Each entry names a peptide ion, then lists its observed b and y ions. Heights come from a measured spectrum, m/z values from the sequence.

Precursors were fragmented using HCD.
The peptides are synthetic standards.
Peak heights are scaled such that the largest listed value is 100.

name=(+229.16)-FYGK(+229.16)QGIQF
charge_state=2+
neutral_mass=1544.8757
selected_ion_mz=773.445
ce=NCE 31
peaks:
690.906[100] "b8 2+"
626.876[70] "b7 2+"
1169.652[39] "y8"
570.334[34] "b6 2+"
541.824[26] "b5 2+"
377.239[23] "b1"
1006.588[21] "y7"
1252.745[14] "b7"
540.302[12] "b2"
1139.661[8] "b6"
954.581[7] "b4"
949.567[6] "y6"
477.794[5] "b4 2+"
1082.640[5] "b5"
597.323[4] "b3"
294.145[3] "y2"
$$$$

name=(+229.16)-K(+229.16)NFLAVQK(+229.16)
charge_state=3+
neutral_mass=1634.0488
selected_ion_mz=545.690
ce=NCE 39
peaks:
424.773[100] "b3 2+"
516.834[92] "b5 2+"
481.315[85] "b4 2+"
504.334[59] "y2"
674.440[51] "y4"
376.276[48] "y1"
603.403[38] "y3"
351.239[34] "b2 2+"
566.368[30] "b6 2+"
630.397[16] "b7 2+"
787.524[13] "y5"
294.218[10] "b1 2+"
1032.661[9] "b5"
587.428[6] "b1"
848.539[6] "b3"
701.471[5] "b2"
961.624[5] "b4"
1048.635[4] "y7"
1131.729[4] "b6"
252.671[2] "y2 2+"
302.205[1] "y3 2+"
$$$$

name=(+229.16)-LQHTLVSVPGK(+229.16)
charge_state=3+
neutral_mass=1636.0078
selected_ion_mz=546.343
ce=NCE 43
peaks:
355.213[100] "b4 2+"
530.350[95] "y3"
304.690[58] "b3 2+"
471.313[55] "b2"
433.297[43] "y2"
376.276[29] "y1"
265.679[19] "y3 2+"
343.254[16] "b1"
608.372[15] "b3"
411.755[12] "b5 2+"
709.419[7] "b4"
716.450[5] "y5"
461.290[3] "b6 2+"
629.418[3] "y4"
822.503[3] "b5"
815.519[2] "y6"
921.572[1] "b6"
$$$$

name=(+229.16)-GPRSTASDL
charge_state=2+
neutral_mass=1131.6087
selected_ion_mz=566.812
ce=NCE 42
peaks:
501.264[100] "b8 2+"
132.102[21] "y1"
247.129[21] "y2"
443.751[20] "b7 2+"
287.192[19] "b1"
364.716[9] "b5 2+"
400.235[8] "b6 2+"
314.192[6] "b4 2+"
334.161[3] "y3"
749.379[3] "y7"
1001.521[3] "b8"
384.244[2] "b2"
540.346[2] "b3"
728.425[2] "b5"
799.462[2] "b6"
886.494[2] "b7"
$$$$

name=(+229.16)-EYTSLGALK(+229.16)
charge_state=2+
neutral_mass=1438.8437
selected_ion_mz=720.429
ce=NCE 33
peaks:
359.213[100] "b1"
376.276[91] "y1"
617.418[86] "y4"
710.356[48] "b4"
522.276[44] "b2"
489.360[38] "y2"
623.324[38] "b3"
817.534[38] "y6"
730.502[33] "y5"
951.498[32] "b7"
918.582[30] "y7"
823.440[29] "b5"
1081.646[27] "y8"
880.461[23] "b6"
560.397[20] "y3"
1064.583[16] "b8"
$$$$